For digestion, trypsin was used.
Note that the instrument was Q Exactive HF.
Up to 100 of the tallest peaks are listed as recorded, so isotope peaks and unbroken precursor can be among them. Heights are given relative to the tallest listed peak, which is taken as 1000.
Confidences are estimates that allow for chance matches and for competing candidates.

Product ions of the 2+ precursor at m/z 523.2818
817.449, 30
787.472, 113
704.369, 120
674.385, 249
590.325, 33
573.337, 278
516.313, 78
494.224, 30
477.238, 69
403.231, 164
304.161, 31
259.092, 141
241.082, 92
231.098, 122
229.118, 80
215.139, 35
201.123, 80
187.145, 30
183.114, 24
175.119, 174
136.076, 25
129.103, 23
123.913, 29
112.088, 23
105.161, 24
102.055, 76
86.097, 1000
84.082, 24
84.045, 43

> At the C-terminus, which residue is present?
Arginine, written R.

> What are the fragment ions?
y1 +R	175.119
y2 +E	304.161
y3 +V	403.231
y4 +I	516.313
y5 +G	573.337
y6 +T	674.385
y7 +L	787.472
b2 +EE	259.092
b2-H2O	241.082
a1	102.055
a2	231.098
LT-CO internal	187.145
VE-CO internal	201.123
LT internal	215.139
VE internal	229.118
immonium E-H2O	84.045
immonium L/I	86.097
immonium R-NH3	112.088

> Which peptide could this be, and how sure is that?
- EELTGIVER (secure)

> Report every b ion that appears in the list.
b2.